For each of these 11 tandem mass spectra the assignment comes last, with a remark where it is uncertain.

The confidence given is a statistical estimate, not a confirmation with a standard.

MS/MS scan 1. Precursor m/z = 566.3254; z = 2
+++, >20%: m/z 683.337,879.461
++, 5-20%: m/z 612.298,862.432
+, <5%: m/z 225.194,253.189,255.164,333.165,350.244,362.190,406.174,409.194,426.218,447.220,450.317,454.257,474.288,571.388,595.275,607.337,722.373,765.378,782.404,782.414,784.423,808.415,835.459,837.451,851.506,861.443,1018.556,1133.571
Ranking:
* (+26.02)-ILPVAWHNR - toss-up, 60%
* none of these - toss-up, 40%
Explained peaks: y3 (426.22), y4 (612.30), y5 (683.34), y6 (782.40), y7 (879.46), b2 (253.19), b3 (350.24), y3-17 (409.19), y4-17 (595.28), y6-17 (765.38), y7-17 (862.43), a2 (225.19)

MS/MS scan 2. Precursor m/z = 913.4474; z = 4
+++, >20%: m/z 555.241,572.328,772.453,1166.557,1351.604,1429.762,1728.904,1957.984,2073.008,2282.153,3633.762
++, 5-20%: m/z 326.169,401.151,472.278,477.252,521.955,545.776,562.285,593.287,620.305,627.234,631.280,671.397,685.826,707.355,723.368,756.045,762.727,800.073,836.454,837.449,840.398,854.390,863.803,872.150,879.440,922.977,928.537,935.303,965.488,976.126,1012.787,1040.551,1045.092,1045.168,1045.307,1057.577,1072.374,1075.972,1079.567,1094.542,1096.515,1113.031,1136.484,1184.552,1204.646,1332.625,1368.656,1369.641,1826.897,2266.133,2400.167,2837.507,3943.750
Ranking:
* GMNALHVLEMSANPLDNN(+0.98)GIEPGAFEGVTVFHIR - likely, 70%
* GMNALHVLEMSANPLDN(+0.98)NGIEPGAFEGVTVFHIR - long shot, 10%
* GMNALHVLEMSAN(+0.98)PLDNNGIEPGAFEGVTVFHIR - long shot, 5%
* none of these - long shot, 15%
Too few site-determining ions to place the modification firmly.
Explained peaks under the best match: y4 (572.33), y5 (671.40), y6 (772.45), y8 (928.54), y9 (1057.58), y10 (1204.65), y13 (1429.76), y13^3+ (477.25), y16 (1728.90), y18 (1957.98), y19 (2073.01), b7 (723.37), b8 (836.45), b9 (965.49), b10 (1096.52), b13 (1368.66), y9-17 (1040.55), y17-17 (1826.90), y21-17 (2266.13), b13-17 (1351.60), int PLD (326.17), int PLDNN(+0.98) (555.24)

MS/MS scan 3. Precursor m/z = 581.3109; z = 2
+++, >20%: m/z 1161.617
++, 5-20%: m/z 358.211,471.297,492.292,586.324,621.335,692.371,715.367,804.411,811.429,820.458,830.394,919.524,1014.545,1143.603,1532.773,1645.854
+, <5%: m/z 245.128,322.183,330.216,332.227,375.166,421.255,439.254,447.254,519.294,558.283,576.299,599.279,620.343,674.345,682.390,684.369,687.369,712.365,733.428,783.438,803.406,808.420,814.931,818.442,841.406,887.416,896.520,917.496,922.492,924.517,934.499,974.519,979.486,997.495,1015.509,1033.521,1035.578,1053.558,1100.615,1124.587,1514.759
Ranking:
* EVFIPQ(+0.98)DGKK - very likely, 95%
Explained peaks: y3 (332.23), y4 (447.25), y5 (576.30), b5 (586.32), b6 (715.37), b7 (830.39), b8 (887.42), b9 (1015.51), y5-18 (558.28), b9-18 (997.50), a6 (687.37), parent (1161.62)

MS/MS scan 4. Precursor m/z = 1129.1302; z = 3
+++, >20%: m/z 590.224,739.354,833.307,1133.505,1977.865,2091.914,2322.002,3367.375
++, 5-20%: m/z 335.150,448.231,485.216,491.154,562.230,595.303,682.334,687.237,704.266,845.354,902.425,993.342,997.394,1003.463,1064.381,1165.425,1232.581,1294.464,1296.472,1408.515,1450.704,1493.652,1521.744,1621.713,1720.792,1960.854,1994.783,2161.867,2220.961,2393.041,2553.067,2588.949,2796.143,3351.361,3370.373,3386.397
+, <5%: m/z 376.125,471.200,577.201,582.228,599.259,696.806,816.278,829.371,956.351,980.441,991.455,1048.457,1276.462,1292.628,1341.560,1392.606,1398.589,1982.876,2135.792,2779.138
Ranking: no peptide assigned

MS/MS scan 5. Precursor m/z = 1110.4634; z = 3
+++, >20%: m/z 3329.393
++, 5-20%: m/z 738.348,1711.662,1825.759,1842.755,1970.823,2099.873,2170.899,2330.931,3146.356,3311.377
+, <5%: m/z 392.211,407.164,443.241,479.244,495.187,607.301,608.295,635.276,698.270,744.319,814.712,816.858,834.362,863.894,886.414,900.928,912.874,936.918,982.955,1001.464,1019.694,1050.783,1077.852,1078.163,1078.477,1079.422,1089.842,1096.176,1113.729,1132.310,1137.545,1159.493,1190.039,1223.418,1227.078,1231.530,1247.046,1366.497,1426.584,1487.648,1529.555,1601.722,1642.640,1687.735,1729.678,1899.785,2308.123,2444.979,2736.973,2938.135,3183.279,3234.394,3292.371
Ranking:
* RGTGAGGDS(+79.97)GPEEDYLSLGAEAC(+57.02)NFMQSSSAK - toss-up, 55%
* RGTGAGGDSGPEEDY(+79.97)LSLGAEAC(+57.02)NFMQSSSAK - long shot, 30%
* none of these - long shot, 15%
Too few site-determining ions to place the modification firmly.
Explained peaks under the best match: y4 (392.21), y5 (479.24), y6 (607.30), y7 (738.35), y10 (1159.49), y14 (1487.65), y14^2+ (744.32), y16 (1687.74), y17^2+ (900.93), b5 (443.24), b14 (1366.50), b15 (1529.56), b16 (1642.64), b17 (1729.68), b18 (1842.76), b19 (1899.79), b20 (1970.82), b21 (2099.87), b22 (2170.90), b23 (2330.93), b24 (2444.98), b28 (2938.14), b31 (3183.28), b17-18 (1711.66), b18-17 (1825.76), b18-18^2+ (912.87), b20-98^2+ (936.92), parent (3329.39)

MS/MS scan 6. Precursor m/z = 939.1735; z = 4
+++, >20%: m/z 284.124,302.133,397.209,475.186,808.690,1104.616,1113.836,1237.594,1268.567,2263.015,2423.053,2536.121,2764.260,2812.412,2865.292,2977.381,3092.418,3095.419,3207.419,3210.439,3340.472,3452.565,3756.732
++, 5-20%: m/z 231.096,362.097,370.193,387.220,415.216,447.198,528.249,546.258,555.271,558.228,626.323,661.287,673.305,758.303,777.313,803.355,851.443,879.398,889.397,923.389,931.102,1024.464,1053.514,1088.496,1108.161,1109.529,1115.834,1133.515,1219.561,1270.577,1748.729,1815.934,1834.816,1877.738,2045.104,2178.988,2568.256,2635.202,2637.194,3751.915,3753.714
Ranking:
* ETAIMDDLTEVLC(+57.02)SGAGGVHSGGSGDGAGSGGPGAQN(+0.98)HVK - toss-up, 60%
* ETAIMDDLTEVLC(+57.02)SGAGGVHSGGSGDGAGSGGPGAQ(+0.98)NHVK - long shot, 25%
Too few site-determining ions to place the modification firmly.
Explained peaks under the best match: y5 (626.32), y8 (851.44), y12 (1109.53), y12^2+ (555.27), y14 (1237.59), y21 (1834.82), y24^2+ (1024.46), y26^2+ (1088.50), y27 (2263.02), y28 (2423.05), y29 (2536.12), y29^2+ (1268.57), y30 (2635.20), y31 (2764.26), y32 (2865.29), y36^3+ (1113.84), y37 (3452.57), b2 (231.10), b3 (302.13), b4 (415.22), b5 (546.26), b6 (661.29), b8 (889.40), y14-18 (1219.56), b3-18 (284.12), b4-18 (397.21), b5-18 (528.25), b7-18 (758.30), int IMDD (475.19)

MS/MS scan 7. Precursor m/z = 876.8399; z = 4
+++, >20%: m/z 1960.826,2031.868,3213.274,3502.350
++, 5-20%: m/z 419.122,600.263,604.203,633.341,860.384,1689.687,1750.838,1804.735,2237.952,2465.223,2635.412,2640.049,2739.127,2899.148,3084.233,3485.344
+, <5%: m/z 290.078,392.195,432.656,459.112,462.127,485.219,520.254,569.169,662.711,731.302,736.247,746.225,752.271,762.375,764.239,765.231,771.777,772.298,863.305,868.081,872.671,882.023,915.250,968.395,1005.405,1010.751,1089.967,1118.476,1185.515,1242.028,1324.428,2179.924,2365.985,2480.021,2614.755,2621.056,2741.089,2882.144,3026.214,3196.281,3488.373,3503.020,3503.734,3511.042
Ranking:
* C(+57.02)EEGQC(+57.02)VC(+57.02)DEGFAGVDC(+57.02)SEKRC(+57.02)PADC(+57.02)HNR isolated at M+2 - very likely, 90%
Explained peaks: y9 (1185.52), y13 (1689.69), y14 (1804.74), y16 (1960.83), y17 (2031.87), y18^2+ (1089.97), y19^2+ (1118.48), y21 (2480.02), y22 (2640.05), y23 (2739.13), y24 (2899.15), y26 (3084.23), y27 (3213.27), b2 (290.08), b3 (419.12), b5 (604.20), b6 (764.24), b7 (863.31), b11 (1324.43), y24-17 (2882.14), y27-17 (3196.28), b6-18 (746.23), parent (3502.35), int C(+57.02)DEG (462.13)

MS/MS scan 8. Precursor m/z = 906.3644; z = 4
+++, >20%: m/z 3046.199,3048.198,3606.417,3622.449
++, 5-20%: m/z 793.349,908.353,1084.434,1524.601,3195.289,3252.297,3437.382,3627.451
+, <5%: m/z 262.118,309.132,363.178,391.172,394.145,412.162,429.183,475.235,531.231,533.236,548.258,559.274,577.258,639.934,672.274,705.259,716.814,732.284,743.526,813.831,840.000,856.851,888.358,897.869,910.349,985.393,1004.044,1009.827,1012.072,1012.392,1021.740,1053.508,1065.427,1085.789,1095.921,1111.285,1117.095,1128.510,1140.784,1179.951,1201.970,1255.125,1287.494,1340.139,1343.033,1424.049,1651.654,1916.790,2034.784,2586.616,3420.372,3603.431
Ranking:
* GQWGFPSC(+57.02)RPC(+57.02)VC(+57.02)N(+0.98)GHADEC(+57.02)NTHTGAC(+57.02)LGC(+57.02)R - long shot, 35%
* GQWGFPSC(+57.02)RPC(+57.02)VC(+57.02)NGHADEC(+57.02)N(+0.98)THTGAC(+57.02)LGC(+57.02)R - long shot, 20%
* none of these - toss-up, 45%
Too few site-determining ions to place the modification firmly.
Explained peaks under the best match: y7 (793.35), y19^2+ (1095.92), y27^3+ (1065.43), y28^3+ (1084.43), y29 (3437.38), b4 (429.18), b12^2+ (716.81), b23^3+ (910.35), y23-18^2+ (1343.03), y29-17 (3420.37), b4-17 (412.16), b20-18^2+ (1179.95), b22-18^2+ (1287.49), parent (3622.45)

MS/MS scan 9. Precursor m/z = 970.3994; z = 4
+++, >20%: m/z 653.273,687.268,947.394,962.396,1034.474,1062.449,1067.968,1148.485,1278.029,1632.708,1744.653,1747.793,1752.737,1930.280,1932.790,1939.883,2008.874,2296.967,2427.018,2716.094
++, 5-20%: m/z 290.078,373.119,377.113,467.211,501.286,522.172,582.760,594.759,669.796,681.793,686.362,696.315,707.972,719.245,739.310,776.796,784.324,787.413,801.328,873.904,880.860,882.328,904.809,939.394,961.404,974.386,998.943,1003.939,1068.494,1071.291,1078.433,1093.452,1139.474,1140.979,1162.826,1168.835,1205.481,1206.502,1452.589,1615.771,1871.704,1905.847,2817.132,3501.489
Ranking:
* C(+57.02)TDPKFQGQTC(+57.02)EMC(+57.02)QTC(+57.02)LGVC(+57.02)AEHKEC(+57.02)VQC(+57.02)R isolated at M+1 - toss-up, 45%
* C(+57.02)TDPKFQ(+0.98)GQTC(+57.02)EMC(+57.02)QTC(+57.02)LGVC(+57.02)AEHKEC(+57.02)VQC(+57.02)R - long shot, 5%
* C(+57.02)TDPKFQGQ(+0.98)TC(+57.02)EMC(+57.02)QTC(+57.02)LGVC(+57.02)AEHKEC(+57.02)VQC(+57.02)R - long shot, 5%
* none of these - toss-up, 45%
Explained peaks under the best match: y13 (1632.71), y15 (1905.85), y16^2+ (1003.94), y17^2+ (1067.97), y20^2+ (1278.03), y22^3+ (939.39), y28 (3501.49), b3 (377.11), b12 (1452.59), b15 (1871.70), y18-17^2+ (1139.47), b11-18^2+ (653.27), int PKFQ (501.29), int TC(+57.02)EM (522.17), int PKFQGQ (686.36)

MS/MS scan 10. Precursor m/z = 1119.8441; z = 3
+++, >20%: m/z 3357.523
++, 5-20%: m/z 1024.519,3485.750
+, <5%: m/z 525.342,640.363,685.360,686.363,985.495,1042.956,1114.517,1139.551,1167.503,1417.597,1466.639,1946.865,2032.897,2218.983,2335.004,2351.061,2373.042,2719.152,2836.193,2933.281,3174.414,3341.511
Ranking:
* ALGALVDNC(+57.02)APGLC(+57.02)PDWEAWDPNQPVENAR plus a sodium ion in place of a proton (+21.982 Da), site not determined - toss-up, 40%
* none of these - toss-up, 60%
Explained peaks: y6 (685.36), y9 (1024.52), y20 (2373.04), y25^2+ (1466.64), b6 (525.34), b7 (640.36), b10 (985.50), b12 (1139.55), b19 (2032.90), b20 (2218.98), parent (3357.52)

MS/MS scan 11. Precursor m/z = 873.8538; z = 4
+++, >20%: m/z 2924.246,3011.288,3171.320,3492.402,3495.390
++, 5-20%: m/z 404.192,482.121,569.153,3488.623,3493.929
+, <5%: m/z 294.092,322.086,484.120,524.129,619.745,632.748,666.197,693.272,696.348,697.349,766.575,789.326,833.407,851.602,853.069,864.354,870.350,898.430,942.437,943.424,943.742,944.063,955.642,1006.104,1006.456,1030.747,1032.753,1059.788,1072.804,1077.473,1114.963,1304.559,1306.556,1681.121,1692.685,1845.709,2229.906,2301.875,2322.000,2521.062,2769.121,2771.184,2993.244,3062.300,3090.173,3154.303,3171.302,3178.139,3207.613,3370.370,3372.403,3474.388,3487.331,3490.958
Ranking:
* C(+119.00)VC(+57.02)SPGYQLHPSQAYC(+57.02)TDDNEC(+57.02)LRDPC(+57.02)K - toss-up, 40%
* none of these - toss-up, 60%
Explained peaks: y3 (404.19), y8 (1077.47), y10 (1306.56), y14 (1845.71), y18^2+ (1114.96), y19^3+ (789.33), y24 (2924.25), y25 (3011.29), y26 (3171.30), b2 (322.09), b3 (482.12), b4 (569.15), b5 (666.20), b10^2+ (632.75), b19 (2301.88), y25-18 (2993.24), y26-17 (3154.30), a2 (294.09), parent (3492.40), int PGYQLH (696.35)

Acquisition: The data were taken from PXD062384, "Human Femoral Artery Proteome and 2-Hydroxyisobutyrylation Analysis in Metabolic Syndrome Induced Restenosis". Derived from Homo sapiens. Tissue ground in liquid nitrogen, lysed in Triton X-100 buffer with protease inhibitors, acetone precipitated, trypsin digested, reduced and alkylated, desalted on Strata X SPE; Khib peptide enrichment for the modification analysis; timsTOF Pro LC-MS/MS. The protease here was trypsin. Instrument of acquisition: timsTOF Pro. Multiply charged fragments may be listed at their singly charged m/z, since the data were charge-deconvoluted.